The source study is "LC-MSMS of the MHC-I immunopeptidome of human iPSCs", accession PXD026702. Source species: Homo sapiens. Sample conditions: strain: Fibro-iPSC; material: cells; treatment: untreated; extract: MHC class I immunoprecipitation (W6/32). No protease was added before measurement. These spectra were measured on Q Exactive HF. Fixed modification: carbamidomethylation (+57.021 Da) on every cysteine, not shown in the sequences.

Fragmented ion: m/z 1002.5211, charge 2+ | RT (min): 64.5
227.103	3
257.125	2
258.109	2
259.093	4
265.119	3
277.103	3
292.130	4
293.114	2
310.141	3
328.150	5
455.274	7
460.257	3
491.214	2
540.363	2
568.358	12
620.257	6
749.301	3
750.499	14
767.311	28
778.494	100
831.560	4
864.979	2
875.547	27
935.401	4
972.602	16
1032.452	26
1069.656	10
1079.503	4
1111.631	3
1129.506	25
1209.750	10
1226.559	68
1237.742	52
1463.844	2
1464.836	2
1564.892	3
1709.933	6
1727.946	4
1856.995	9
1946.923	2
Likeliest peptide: GIQRIPLPPPPAPETYEE
Confidence: 90%
Mods: none
Formula: C92H142N22O28
Mass error: -4.4 ppm
Share of listed intensity explained: 95%
Bonds covered: 11 of 17
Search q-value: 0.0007
Protein's organism: Homo sapiens
Observed mass: 2003.028 Da
Order taken from the database: G1-R4, P6-L7, P11-A12, P13-E14
Ions assigned: internal PE 227.103 | y2-H2O 259.093 | internal TY 265.119 | y2 277.103 | internal YE 293.114 | internal PET-H2O 310.141 | internal PET 328.150 | b4 455.274 | internal PPPPA 460.257 | internal PETY 491.214 | a5 540.363 | b5 568.358 | internal PETYE 620.257 | y6-H2O 749.301 | a7 750.499 | y6 767.311 | b7 778.494 | b8 875.547 | y8 935.401 | b9 972.602 | y9 1032.452 | b10 1069.656 | y10 1129.506 | a12 1209.750 | y11 1226.559 | b12 1237.742 | b14 1463.844 | b14 13C 1464.836 | b15 1564.892 | b16-H2O 1709.933 | b16 1727.946 | b17 1856.995